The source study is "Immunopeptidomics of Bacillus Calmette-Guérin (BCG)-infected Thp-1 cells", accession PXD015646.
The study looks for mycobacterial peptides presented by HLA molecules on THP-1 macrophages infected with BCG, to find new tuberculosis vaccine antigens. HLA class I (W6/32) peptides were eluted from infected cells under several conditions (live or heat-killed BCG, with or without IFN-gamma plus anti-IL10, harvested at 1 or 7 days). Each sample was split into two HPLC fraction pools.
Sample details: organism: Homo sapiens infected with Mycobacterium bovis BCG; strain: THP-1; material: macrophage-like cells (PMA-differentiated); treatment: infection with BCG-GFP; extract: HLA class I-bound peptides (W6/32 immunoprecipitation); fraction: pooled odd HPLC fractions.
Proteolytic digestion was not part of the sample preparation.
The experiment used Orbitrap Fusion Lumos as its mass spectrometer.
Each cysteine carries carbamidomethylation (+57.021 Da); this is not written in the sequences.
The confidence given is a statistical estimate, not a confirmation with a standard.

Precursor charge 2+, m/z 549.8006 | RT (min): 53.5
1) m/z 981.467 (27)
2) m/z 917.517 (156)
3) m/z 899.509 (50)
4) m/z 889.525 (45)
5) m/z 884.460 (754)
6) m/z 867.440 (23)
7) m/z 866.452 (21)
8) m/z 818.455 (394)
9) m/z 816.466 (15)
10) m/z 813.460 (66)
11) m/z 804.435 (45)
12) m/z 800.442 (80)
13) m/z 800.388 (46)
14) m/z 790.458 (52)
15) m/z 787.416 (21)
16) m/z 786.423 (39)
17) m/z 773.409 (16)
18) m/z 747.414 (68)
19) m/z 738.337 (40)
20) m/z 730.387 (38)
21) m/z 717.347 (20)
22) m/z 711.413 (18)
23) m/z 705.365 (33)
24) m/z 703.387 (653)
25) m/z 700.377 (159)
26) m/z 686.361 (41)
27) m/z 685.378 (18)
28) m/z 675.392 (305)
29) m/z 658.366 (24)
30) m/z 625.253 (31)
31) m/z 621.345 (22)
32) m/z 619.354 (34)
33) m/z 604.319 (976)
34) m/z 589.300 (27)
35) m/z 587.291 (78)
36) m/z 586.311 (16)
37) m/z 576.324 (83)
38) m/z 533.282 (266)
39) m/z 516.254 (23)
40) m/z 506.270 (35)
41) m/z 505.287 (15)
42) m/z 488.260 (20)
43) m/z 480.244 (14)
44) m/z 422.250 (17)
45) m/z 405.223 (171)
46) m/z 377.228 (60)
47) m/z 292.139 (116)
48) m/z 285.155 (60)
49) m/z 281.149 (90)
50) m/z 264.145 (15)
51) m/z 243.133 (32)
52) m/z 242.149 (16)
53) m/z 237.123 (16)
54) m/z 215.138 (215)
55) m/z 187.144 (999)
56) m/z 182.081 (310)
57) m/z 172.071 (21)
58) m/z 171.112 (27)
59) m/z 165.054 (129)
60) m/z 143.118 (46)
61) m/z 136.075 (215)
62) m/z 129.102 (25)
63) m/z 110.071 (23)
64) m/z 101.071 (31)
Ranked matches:
  TLPGHIQAVY 99%
Elemental formula: C51H79N13O14 | Calculated monoisotopic mass: 1097.5869 Da | Precursor error: -0.3 ppm | Matched intensity: 70% | Bond coverage: 7 of 9 | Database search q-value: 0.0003 | Source protein: AP-3 complex subunit delta-1 (AP3D1, O14617) | Observed mass: 1097.587 Da
Annotation: 101.07 [Imm-Q]; 110.07 [Imm-H]; 136.08 [Imm-Y]; 143.12 [int. AV-CO]; 171.11 [int. AV]; 182.08 [y1]; 187.14 [a2]; 215.14 [b2]; 242.15 [int. IQ]; 281.15 [y2]; 292.14 [int. PGH]; 405.22 [int. LPGH]; 480.24 [y4]; 488.26 [b5-H2O]; 506.27 [b5]; 533.28 [int. PGHIQ]; 604.32 [int. PGHIQA]; 619.35 [b6]; 730.39 [y6]; 747.41 [b7]; 790.46 [a8]; 800.44 [b8-H2O]; 818.46 [b8]; 867.44 [y8-NH3]; 884.46 [y8]; 889.53 [a9]; 899.51 [b9-H2O]; 917.52 [b9]